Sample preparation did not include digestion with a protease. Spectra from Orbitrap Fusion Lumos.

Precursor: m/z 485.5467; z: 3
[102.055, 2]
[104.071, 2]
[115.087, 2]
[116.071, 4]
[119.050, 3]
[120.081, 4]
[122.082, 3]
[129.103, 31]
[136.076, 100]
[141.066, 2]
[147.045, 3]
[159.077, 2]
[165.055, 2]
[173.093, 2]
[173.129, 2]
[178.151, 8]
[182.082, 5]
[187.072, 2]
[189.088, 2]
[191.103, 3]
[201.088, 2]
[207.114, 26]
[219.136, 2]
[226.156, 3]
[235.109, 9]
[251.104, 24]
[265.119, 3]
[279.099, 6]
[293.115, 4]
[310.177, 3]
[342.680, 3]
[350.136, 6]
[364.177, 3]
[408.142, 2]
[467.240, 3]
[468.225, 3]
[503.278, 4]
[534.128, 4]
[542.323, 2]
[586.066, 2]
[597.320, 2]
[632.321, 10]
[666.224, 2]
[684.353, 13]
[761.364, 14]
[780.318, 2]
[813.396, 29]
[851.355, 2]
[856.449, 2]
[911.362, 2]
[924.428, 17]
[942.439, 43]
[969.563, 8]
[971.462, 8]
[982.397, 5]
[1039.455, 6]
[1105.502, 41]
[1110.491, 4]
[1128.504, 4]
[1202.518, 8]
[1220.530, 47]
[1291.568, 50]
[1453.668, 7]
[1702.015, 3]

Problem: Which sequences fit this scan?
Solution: {"YADYEESRMKY": "99%"}

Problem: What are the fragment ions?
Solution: 182.082 -> y(1); 310.177 -> y(2); 597.320 -> y(4); 684.353 -> y(5); 342.680 -> y(5)++; 813.396 -> y(6); 942.439 -> y(7); 1105.502 -> y(8); 1220.530 -> y(9); 1291.568 -> y(10); 235.109 -> b(2); 350.136 -> b(3); 924.428 -> y(7)-H2O; 1202.518 -> y(9)-H2O; 207.114 -> a(2); 159.077 -> internal-AD-CO; 187.072 -> internal-AD; 251.104 -> internal-DY-CO; 265.119 -> internal-YE-CO; 279.099 -> internal-DY; 293.115 -> internal-YE; 408.142 -> internal-DYE; 503.278 -> internal-SRMK; 102.055 -> immonium E; 136.076 -> immonium Y

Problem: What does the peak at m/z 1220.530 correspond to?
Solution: Peak m/z 1220.530 -> y(9): the last 9 residues (DYEESRMKY), charge 1+.

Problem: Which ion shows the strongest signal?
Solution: m/z 136.076 is identified as immonium Y, representing the immonium ion of tyrosine.

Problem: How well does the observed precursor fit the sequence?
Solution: By calculation the m/z is 485.5467, which means an error of -0.1 ppm.